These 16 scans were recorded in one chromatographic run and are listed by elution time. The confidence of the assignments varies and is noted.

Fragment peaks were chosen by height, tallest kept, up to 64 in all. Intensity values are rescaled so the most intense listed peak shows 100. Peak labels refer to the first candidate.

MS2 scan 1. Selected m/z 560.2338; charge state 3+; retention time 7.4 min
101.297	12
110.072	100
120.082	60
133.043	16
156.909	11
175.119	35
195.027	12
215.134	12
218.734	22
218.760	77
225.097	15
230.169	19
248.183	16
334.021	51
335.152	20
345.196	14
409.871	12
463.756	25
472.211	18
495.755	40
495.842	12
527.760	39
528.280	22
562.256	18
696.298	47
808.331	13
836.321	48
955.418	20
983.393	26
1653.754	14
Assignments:
110.072,H immonium
120.082,F immonium
836.321,b5+
696.298,y5+
175.119,y1+
983.393,b6+
335.152,y2+
230.169,whole tag
562.256,b3+
472.211,y3+
133.043,C(cam) immonium
225.097,internal-HS
345.196,b1+
808.331,a5+
First choice: [+229.1629]-DC[+57.0215]GC[+57.0215]NFHSHC[+57.0215]R (prob. 99%)

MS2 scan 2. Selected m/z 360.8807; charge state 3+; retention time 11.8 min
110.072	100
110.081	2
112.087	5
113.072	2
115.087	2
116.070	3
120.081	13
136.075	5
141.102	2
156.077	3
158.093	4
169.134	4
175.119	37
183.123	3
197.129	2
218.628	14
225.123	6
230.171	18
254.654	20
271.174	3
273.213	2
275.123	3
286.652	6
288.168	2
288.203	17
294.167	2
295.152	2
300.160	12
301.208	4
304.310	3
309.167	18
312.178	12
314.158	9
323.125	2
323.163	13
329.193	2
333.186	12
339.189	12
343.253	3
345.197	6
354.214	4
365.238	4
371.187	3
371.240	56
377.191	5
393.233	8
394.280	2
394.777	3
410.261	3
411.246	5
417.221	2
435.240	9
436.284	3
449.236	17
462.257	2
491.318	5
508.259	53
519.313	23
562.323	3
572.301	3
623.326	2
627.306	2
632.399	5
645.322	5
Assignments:
110.072,H immonium
175.119,y1+
519.313,b3+
230.171,whole tag
449.236,y3+
120.081,F immonium
312.178,y2+
225.123,y3++
632.399,b4+
112.087,R-NH3 immonium
491.318,a3+
301.208,b1+
158.093,y1-NH3+
562.323,y4+
295.152,y2-NH3+
294.167,y2-H2O+
273.213,a1+
First choice: [+229.1629]-AAFIHHR (prob. 95%)

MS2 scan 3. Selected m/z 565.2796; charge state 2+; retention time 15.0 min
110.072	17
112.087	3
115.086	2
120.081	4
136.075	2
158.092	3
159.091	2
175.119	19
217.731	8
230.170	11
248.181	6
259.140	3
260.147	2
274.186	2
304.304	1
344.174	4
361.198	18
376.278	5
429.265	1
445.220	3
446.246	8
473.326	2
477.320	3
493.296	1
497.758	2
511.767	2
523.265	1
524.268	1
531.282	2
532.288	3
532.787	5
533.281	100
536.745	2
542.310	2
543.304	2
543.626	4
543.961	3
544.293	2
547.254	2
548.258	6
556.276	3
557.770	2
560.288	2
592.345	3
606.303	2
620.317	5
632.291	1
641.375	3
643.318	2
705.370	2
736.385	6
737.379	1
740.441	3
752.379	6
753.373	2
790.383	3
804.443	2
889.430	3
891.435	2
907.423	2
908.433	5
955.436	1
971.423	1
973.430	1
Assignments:
533.281,prec-CH4SO++
175.119,y1+
230.170,whole tag
446.246,b2+
620.317,y5-CH4SO+
120.081,F immonium
532.288,a3+
556.276,prec-H2O++
112.087,R-NH3 immonium
158.092,y1-NH3+
259.140,y2-NH3+
560.288,b3+
891.435,b6-CH4SO+
955.436,b6+
First choice: [+229.1629]-TDNM[+15.9949]FTR (prob. 90%)

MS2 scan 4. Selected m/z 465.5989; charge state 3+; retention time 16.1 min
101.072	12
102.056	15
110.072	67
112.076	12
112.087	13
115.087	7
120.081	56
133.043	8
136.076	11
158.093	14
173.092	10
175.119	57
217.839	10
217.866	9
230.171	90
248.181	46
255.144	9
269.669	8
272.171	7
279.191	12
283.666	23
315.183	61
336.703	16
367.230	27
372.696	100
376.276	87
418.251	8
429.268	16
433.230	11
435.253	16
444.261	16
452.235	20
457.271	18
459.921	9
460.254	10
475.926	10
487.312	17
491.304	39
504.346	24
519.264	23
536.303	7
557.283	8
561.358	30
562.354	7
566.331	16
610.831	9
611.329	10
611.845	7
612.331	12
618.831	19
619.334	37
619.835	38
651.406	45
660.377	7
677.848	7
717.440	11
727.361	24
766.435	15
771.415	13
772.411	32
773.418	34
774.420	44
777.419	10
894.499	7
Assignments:
372.696,b4++
230.171,whole tag
376.276,y1+
315.183,b3++
120.081,F immonium
651.406,y3+
727.361,b4-NH3+
487.312,y2-NH3+
766.435,y4+
112.087,R-NH3 immonium
612.331,b3-NH3+
101.072,Q immonium
460.254,prec-NH3+++ isotope
459.921,prec-NH3+++
First choice: [+229.1629]-RQDDFQK[+229.1629] (prob. 90%)

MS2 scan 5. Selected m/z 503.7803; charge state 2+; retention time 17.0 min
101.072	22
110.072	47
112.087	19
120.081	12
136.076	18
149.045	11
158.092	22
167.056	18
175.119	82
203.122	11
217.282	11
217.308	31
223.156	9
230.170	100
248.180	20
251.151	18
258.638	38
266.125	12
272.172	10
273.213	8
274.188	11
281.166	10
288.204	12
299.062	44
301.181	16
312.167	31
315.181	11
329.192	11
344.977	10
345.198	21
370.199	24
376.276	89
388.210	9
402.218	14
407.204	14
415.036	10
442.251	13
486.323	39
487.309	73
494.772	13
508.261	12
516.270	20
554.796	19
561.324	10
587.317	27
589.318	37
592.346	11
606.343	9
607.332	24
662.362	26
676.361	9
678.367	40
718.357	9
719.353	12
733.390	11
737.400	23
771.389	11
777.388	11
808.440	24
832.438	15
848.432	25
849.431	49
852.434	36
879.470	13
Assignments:
230.170,whole tag
175.119,y1+
678.367,b4+
589.318,b3-H2O+
312.167,y3-NH3+
662.362,y6+
607.332,b3+
158.092,y1-NH3+
345.198,b1+
112.087,R-NH3 immonium
136.076,Y immonium
832.438,b6+
494.772,prec-H2O++
508.261,b2+
329.192,y3+
First choice: [+229.1629]-DYVAPGR (prob. 95%)

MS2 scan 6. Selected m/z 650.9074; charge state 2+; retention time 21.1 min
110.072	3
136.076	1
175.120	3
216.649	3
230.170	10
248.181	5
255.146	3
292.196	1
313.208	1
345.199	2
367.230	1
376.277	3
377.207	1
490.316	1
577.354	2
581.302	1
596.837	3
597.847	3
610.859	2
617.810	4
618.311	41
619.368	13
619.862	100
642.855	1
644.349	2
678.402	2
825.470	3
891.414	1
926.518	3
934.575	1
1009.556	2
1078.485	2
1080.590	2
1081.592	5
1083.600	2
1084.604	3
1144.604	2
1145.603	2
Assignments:
230.170,whole tag
110.072,H immonium
175.120,y1+
367.230,b1+
934.575,y8+
First choice: [+229.1629]-HHVVPITLR (prob. 55%)

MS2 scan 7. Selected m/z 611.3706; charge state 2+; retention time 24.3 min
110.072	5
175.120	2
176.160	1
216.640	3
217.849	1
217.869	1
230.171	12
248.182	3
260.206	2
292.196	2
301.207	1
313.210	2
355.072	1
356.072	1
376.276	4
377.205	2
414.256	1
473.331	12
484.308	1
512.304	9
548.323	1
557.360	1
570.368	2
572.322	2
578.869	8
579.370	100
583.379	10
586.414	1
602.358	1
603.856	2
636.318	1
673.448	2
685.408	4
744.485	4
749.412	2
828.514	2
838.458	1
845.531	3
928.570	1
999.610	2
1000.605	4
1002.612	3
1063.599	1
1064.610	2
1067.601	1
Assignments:
579.370,prec-CH4SO++
473.331,y2+
230.171,whole tag
685.408,b5-CH4SO+
744.485,y5+
376.276,y1+
845.531,y6+
572.322,b4-CH4SO+
673.448,y4+
828.514,y6-NH3+
377.205,b1+
749.412,b5+
414.256,b2-CH4SO+
602.358,prec-H2O++
586.414,y3+
636.318,b4+
First choice: [+229.1629]-M[+15.9949]TASLPK[+229.1629] (prob. 99%)

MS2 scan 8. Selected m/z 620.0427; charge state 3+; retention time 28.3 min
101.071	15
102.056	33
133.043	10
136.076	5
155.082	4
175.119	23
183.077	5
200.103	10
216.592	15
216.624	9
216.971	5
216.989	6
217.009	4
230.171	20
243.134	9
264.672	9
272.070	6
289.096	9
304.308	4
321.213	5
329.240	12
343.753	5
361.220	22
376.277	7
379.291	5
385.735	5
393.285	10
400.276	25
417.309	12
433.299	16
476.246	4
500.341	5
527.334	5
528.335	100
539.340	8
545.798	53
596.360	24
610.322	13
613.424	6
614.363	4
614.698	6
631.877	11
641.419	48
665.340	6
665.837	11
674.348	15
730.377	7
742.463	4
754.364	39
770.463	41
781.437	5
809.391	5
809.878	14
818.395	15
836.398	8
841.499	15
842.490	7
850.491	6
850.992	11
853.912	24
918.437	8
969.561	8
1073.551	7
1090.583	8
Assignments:
102.056,E immonium
596.360,y3+
230.171,whole tag
433.299,y2+
631.877,b7++
393.285,b3++
539.340,b5++
1073.551,y7+
376.277,y1+
614.698,prec-NH3+++ isotope
343.753,b2++
781.437,y5+
136.076,Y immonium
614.363,prec-NH3+++
First choice: [+229.1629]-K[+229.1629]VVYENAYGK[+229.1629] (prob. 90%)
Probably co-isolated: [+229.1629]-VAQLEAQC[+57.0215]QEPC[+57.0215]K[+229.1629]DSVR [z=4] - y1+ 175.119, y3+ 361.220, b2+ 400.276, y4+ 476.246, b3+ 528.335, b4+ 641.419, b5+ 770.463, b6+ 841.499, b7+ 969.561, y7+ 1090.583

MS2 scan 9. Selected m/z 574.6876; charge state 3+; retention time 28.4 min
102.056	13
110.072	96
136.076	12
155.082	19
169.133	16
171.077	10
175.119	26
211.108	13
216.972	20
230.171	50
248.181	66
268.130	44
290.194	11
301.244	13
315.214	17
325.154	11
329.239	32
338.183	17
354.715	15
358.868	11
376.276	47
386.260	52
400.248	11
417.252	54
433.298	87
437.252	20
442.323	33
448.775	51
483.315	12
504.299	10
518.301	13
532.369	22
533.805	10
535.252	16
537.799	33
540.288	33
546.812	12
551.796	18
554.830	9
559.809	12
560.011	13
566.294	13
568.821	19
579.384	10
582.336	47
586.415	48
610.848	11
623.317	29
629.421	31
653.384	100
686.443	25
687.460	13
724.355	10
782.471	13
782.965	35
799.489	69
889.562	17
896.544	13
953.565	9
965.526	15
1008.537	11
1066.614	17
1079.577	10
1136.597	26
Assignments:
417.252,b3++
230.171,whole tag
586.415,y3+
376.276,y1+
568.821,b6++
889.562,y6+
687.460,y4+
518.301,b5++
First choice: [+229.1629]-K[+229.1629]MDTTTPLK[+229.1629] (prob. 90%)

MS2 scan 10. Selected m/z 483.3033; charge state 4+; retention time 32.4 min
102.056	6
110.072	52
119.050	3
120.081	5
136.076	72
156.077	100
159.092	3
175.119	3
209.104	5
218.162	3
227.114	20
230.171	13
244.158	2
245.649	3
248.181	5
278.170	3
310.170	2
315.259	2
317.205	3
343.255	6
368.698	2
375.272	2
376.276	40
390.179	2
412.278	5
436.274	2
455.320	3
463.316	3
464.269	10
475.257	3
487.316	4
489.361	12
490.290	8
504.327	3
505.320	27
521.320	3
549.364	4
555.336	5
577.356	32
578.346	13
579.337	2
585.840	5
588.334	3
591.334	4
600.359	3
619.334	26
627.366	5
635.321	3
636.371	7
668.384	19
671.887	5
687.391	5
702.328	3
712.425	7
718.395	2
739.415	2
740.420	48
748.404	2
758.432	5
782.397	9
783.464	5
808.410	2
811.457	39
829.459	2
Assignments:
376.276,y1+
230.171,whole tag
489.361,y2+
712.425,b9-H2O++
636.371,b7++
102.056,E immonium
671.887,b8++
627.366,b7-H2O++
585.840,b6++
521.320,b5++
436.274,y6-H2O++
First choice: [+229.1629]-VK[+229.1629]PEEETAVLK[+229.1629] (prob. 90%)

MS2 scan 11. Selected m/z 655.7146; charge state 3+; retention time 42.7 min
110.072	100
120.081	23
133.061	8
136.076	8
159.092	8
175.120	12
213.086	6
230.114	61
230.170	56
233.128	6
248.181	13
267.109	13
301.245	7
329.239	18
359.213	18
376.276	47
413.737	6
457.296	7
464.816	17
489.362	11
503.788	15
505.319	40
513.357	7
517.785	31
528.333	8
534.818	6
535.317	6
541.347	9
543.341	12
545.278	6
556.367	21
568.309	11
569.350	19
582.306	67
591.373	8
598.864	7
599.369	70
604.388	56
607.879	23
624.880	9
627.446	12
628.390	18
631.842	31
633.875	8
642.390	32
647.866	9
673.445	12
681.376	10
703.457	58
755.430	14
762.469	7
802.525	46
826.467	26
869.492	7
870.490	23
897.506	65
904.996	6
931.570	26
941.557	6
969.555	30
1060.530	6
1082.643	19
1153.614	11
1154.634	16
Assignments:
110.072,H immonium
582.306,b8++
897.506,b6+
703.457,y4+
230.170,whole tag
604.388,y3+
376.276,y1+
802.525,y5+
505.319,y2+
517.785,b7++
631.842,b9++
931.570,y6+
826.467,b5+
569.350,b3+
359.213,b1+
755.430,b4+
267.109,internal-HE
681.376,b10++
159.092,W immonium
535.317,y7++ isotope
534.818,y7++
First choice: [+229.1629]-EPLWAAHEVVVEK[+229.1629] (prob. 99%)

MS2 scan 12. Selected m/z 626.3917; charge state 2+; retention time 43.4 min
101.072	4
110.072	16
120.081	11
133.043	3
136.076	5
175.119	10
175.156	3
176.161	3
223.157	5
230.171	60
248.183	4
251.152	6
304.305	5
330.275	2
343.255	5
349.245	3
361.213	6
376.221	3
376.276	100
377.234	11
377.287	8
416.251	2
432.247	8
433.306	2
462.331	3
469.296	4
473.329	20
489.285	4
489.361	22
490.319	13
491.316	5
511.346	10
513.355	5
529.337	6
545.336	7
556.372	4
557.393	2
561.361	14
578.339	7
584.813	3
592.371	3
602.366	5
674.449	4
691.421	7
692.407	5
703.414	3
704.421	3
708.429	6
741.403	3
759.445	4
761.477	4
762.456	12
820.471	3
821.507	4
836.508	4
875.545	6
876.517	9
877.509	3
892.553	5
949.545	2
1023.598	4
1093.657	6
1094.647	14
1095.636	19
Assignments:
376.276,y1+
230.171,whole tag
561.361,b3+
490.319,b2+
762.456,y5+
377.234,b1+
120.081,F immonium
876.517,b6+
578.339,y3+
691.421,y4+
875.545,y6+
674.449,b4+
761.477,b5+
349.245,a1+
462.331,a2+
First choice: [+229.1629]-FIALSDK[+229.1629] (prob. 98%)

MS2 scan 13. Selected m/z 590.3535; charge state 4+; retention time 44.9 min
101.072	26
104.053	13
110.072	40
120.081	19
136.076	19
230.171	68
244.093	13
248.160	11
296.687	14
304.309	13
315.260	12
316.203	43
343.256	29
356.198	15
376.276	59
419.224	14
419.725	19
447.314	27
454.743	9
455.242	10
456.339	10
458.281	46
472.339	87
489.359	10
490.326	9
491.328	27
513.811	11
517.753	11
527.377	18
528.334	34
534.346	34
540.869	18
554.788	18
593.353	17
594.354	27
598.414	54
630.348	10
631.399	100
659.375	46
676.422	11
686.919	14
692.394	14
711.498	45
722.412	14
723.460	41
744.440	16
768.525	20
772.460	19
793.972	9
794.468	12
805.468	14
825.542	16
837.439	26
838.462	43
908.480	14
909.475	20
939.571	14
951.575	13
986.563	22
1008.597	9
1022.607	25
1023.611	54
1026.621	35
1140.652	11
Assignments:
472.339,y4++
230.171,whole tag
376.276,y1+
659.375,b4+
458.281,y7+++
110.072,H immonium
528.334,b3+
343.256,b1+
101.072,Q immonium
986.563,b7+
136.076,Y immonium
772.460,b5+
540.869,y5++
744.440,y8++
686.919,y7++
104.053,M immonium
794.468,y9++ isotope
315.260,a1+
793.972,y9++
First choice: [+229.1629]-LGQMIVDYEHPLK[+229.1629]K[+229.1629] (prob. 99%)

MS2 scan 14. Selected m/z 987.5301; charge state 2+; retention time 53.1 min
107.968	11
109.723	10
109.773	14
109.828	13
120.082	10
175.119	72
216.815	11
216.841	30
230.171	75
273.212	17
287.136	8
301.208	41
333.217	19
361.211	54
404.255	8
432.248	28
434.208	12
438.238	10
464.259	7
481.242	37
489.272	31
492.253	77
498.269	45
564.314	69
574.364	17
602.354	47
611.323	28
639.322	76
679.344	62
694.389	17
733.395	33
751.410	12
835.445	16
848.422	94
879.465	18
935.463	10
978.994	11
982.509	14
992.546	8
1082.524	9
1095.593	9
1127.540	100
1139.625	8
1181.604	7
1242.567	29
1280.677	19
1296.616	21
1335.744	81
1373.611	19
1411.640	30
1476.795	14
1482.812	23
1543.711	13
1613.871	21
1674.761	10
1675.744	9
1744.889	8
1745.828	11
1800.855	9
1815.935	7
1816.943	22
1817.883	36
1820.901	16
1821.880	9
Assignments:
1335.744,y12+
492.253,b2+
639.322,b3+
230.171,whole tag
175.119,y1+
361.211,b1+
498.269,y4+
481.242,y4-NH3+
733.395,y13-NH3++
611.323,a3+
1482.812,y13+
333.217,a1+
1280.677,b9+
879.465,y8+
694.389,y6+
835.445,b5+
1476.795,b11+
982.509,b6+
120.082,F immonium
1095.593,b7+
287.136,y2-NH3+
992.546,y9+
1139.625,y10+
464.259,a2+
First choice: [+229.1629]-MMFPVFLGQPVPPER (prob. 99%)

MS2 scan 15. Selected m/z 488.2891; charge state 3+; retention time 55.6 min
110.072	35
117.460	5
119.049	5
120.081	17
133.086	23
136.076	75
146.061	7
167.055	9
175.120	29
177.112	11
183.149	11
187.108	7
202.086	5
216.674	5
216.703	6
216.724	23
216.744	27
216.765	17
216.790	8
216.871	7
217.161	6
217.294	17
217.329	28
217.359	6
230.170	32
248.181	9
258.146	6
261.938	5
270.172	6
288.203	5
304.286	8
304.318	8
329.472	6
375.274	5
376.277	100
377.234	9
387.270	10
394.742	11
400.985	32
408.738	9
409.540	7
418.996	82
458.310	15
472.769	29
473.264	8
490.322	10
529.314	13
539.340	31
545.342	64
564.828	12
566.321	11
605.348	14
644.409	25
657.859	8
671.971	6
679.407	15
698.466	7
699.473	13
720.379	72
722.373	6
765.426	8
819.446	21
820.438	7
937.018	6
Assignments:
720.379,b4+
545.342,y5+
230.170,whole tag
175.120,y1+
644.409,y6+
819.446,b5+
120.081,F immonium
458.310,y4+
605.348,b3+
387.270,y3+
490.322,b2+
377.234,b1+
258.146,internal-VSA
288.203,y2+
First choice: [+229.1629]-FIDDVVSAVLR (prob. 99%)

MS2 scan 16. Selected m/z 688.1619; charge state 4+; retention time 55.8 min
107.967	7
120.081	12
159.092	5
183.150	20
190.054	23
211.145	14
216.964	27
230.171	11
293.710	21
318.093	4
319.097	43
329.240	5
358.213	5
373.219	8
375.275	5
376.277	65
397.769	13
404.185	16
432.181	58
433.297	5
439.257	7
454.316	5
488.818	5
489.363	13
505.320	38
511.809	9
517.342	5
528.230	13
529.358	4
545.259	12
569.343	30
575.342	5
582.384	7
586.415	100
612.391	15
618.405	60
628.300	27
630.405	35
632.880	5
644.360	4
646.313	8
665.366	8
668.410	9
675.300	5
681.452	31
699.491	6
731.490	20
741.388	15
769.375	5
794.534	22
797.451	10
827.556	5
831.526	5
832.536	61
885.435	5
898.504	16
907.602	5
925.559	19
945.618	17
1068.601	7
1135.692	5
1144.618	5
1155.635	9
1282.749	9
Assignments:
586.415,y3+
376.277,y1+
630.405,b4+
293.710,y3++
925.559,b7+
612.391,b4-H2O+
489.363,y2+
528.230,internal-PISDD
120.081,F immonium
230.171,whole tag
1282.749,b10+
699.491,y4+
1135.692,b9+
827.556,y6+
329.240,b1+
358.213,internal-PIF
318.093,internal-SDD
529.358,b3+
First choice: [+229.1629]-VISTPPTPIFPISDDIGAIPIK[+229.1629] (prob. 99%)
Probably co-isolated: [+229.1629]-LAPAVLLSGLTEVPVPTR [z=3] - y3+ 373.219, y5+ 569.343, b4+ 582.384, y6+ 668.410, b5+ 681.452, b6+ 794.534, y7+ 797.451, y8+ 898.504, y10+ 1068.601, y11+ 1155.635

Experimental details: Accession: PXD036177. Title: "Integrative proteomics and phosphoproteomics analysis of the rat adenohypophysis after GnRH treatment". The biological material was derived from Rattus norvegicus. Proteolysis: trypsin. Acquisition: HCD on Q Exactive HF.